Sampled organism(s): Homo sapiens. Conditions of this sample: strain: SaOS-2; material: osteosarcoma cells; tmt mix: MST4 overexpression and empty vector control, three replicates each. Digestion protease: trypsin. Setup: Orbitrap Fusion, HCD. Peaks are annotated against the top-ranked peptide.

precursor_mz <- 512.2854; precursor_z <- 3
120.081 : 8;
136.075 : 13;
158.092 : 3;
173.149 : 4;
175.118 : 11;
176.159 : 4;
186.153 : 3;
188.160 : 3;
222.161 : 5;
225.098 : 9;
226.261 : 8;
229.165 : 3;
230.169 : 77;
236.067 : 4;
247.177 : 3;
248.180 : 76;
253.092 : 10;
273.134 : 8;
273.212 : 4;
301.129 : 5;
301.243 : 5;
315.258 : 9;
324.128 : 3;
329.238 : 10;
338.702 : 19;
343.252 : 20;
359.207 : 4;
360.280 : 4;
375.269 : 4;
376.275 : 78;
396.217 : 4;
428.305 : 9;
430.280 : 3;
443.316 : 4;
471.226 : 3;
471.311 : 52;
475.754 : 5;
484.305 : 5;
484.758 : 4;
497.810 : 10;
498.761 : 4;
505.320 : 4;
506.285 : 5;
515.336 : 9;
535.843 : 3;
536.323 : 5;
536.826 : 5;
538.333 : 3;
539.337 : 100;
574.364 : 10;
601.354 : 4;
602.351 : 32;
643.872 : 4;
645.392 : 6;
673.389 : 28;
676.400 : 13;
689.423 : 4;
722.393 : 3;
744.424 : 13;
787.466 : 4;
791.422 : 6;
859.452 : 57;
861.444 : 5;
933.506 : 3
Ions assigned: 376.275 [y1 +K[TMT6plex]], 539.337 [y2 +Y], 676.400 [y3 +H], 338.702 [y3^2+], 791.422 [y4 +D], 396.217 [y4^2+], 343.252 [b1 +[TMT6plex]-L], 471.311 [b2 +Q], 602.351 [b3 +M], 673.389 [b4 +A], 744.424 [b5 +A], 859.452 [b6 +D], 498.761 [b7^2+ +H], 315.258 [a1], 443.316 [a2], 645.392 [a4], 506.285 [prec-H2O^3+], 225.098 [int. DH-CO], 253.092 [int. DH], 273.134 [int. HY-CO], 301.129 [int. HY], 324.128 [int. ADH], 136.075 [Imm-Y], 230.169 [cleaved tag]
Top hit: [TMT6plex]-LQMAADHYK[TMT6plex]
Est. probability: 99%
PTMs: a TMT 6/10/11-plex tag on the N-terminus and a TMT 6/10/11-plex tag on K9; Calculated mass: 1533.8379 Da; Precursor mass error: -2.3 ppm; Intensity explained: 68%; Protein: Tax1-binding protein 1 (TAX1BP1, Q86VP1); Position in protein: 442-450; Protein's organism: Homo sapiens; Neutral mass: 1533.834 Da